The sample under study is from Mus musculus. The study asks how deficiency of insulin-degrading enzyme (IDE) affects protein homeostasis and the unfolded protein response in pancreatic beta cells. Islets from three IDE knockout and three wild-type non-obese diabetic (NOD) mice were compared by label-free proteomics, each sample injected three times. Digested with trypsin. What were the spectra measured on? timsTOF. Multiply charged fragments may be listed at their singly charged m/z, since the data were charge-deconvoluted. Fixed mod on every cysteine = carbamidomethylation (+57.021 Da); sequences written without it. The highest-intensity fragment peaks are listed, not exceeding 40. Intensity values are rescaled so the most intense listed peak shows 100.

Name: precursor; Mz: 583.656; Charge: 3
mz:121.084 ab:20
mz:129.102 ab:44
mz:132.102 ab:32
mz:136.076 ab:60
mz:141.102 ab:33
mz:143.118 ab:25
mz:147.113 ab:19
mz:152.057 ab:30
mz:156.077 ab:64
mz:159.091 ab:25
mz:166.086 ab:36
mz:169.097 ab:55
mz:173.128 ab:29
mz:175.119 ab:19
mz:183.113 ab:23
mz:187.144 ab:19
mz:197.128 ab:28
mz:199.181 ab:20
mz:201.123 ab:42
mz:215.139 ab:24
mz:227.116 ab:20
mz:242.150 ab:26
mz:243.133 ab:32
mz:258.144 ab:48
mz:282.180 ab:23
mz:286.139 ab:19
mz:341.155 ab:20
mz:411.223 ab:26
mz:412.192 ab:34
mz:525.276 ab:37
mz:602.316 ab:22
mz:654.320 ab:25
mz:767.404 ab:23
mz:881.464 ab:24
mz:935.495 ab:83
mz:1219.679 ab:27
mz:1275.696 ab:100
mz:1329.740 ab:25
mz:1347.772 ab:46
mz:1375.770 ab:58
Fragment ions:
mz,ion
156.08,y1
173.13,a2
183.11,b2-18
201.12,b2
227.12,y2
282.18,internal PAL
341.16,y3
411.22,internal PALE
412.19,y4
525.28,y5
602.32,b6
654.32,y6
767.40,y7
935.50,y9
What it could be:
- ISSVQSIVPALEIANAH, firm, 98%
Elemental formula: C77H129N21O25
Calculated mass: 1747.9468 Da
Explained intensity: 34%
Backbone bonds with an ion: 10 of 16
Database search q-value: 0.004
Species: Mus musculus
Measured neutral mass: 1747.946 Da
Termini: one end was not made by the enzyme
Stretches of unproven order: I1-S2, S3-S6, I7-V8, P9-A10